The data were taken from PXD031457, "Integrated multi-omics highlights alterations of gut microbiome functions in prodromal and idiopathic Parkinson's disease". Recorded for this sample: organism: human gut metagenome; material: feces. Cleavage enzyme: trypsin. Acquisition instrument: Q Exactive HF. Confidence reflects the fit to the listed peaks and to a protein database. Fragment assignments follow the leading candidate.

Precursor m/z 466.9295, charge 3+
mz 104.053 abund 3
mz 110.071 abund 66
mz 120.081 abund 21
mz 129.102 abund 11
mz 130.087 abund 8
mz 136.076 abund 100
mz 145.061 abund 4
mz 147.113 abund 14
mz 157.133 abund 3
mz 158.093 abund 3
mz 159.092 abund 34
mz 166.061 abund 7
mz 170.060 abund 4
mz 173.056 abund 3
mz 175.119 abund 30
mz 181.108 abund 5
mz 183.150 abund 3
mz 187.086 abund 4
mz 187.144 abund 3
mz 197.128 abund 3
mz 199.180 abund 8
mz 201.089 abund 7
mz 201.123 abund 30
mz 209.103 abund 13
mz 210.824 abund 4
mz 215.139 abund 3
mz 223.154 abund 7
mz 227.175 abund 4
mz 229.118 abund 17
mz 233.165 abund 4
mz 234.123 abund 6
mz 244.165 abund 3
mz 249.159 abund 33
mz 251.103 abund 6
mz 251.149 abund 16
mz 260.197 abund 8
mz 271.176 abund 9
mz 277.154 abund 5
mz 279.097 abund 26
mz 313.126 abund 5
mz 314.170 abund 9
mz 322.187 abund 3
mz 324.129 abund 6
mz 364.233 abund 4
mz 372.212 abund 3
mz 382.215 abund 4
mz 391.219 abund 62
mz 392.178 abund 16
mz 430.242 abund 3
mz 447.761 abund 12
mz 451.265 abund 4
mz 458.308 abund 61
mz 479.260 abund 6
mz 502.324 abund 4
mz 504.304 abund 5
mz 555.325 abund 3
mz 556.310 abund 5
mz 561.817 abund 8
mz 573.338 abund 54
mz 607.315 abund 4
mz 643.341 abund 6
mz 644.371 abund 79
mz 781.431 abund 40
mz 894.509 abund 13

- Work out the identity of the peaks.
  175.119 y1 +R
458.308 y4 +GII
573.338 y5 +N[+0.9840]
644.371 y6 +A
781.431 y7 +H
391.219 y7²⁺
894.509 y8 +L
447.761 y8²⁺
504.304 y9²⁺ +I
561.817 y10²⁺ +D
643.341 y11²⁺ +Y
277.154 b2 +IY
392.178 b3 +D
158.093 y1-NH3
271.176 y2-NH3
556.310 y5-NH3
249.159 a2
145.061 N[+0.9840]G-CO internal
173.056 N[+0.9840]G internal
181.108 HA-CO internal
199.180 IL-CO internal
201.123 DI-CO internal
209.103 HA internal
223.154 LH-CO internal
227.175 IL internal
229.118 DI internal
251.103 YD-CO internal
251.149 LH internal
279.097 YD internal
322.187 LHA internal
324.129 HAN[+0.9840] internal
364.233 ILH internal
479.260 DILH internal
110.071 immonium H
136.076 immonium Y

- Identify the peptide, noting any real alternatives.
  IYDILHAN[+0.9840]GIIR (prob. 99%)

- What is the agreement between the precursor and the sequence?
  0.0 ppm, based on a calculated m/z of 466.9295.

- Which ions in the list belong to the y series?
  y1, y4, y5, y6, y7, y8, y9, y10 and y11.

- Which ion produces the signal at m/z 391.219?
  m/z: 391.219 | Ion: y7²⁺ | Description: the last 7 residues (HANGIIR), charge 2+

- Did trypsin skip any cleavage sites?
  Zero missed sites.